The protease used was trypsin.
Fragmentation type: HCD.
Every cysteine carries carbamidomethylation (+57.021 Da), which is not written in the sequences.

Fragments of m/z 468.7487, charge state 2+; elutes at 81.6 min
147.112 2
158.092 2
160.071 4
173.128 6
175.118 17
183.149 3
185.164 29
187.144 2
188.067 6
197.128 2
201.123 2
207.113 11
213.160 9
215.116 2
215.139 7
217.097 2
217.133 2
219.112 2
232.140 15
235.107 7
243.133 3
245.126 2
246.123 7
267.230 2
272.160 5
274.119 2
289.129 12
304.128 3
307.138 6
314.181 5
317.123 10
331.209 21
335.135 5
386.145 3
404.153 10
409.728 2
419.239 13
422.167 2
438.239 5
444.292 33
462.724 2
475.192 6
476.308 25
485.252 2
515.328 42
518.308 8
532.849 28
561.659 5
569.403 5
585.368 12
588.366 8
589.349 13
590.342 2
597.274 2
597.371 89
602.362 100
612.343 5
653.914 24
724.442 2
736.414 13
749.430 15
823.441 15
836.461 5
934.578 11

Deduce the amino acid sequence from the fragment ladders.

The precursor ion (m/z 468.7487, charge 2+) has a neutral mass of 935.483 Da.

y fragments, read from the C-terminus, starting with one water and one proton (19.018):
y1 175.118: +156.100 = R
y2 232.140: +57.022 = G
y3 331.209: +99.069 = V
y4 444.292: +113.083 = L/I
y5 515.328: +71.036 = A
y6 602.362: +87.034 = S
y7 749.430: +147.068 = F
y8 836.461: +87.031 = S
Spacing between the final y ion and MH+: 100.03 = G with the terminal +43.01

Reading from the N-terminal end, the b series starts at a proton (1.007):
b? 188.067: +187.060 = a gap, left open
b? 335.135: +147.068 = F
b? 422.167: +87.032 = S

So the match is [Carbamyl]-GSFSALVGR, and its mass works out to 935.482 Da. The steps do not tell L from I, so the letters chosen there are not shown by the ladders.

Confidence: 99%
Identified fragments: 158.09 y1-NH3, 160.07 a2, 175.12 y1, 185.16 internal-LV-CO, 188.07 b2, 207.11 internal-SF-CO, 213.16 internal-LV, 215.12 y2-NH3, 217.10 internal-SF-H2O, 232.14 y2, 235.11 internal-SF, 272.16 internal-SAL, 307.14 a3, 314.18 y3-NH3, 317.12 b3-H2O, 331.21 y3, 335.14 b3, 404.15 b4-H2O, 409.73 y8-H2O²⁺, 422.17 b4, 444.29 y4, 475.19 b5-H2O, 515.33 y5, 602.36 y6, 749.43 y7, 836.46 y8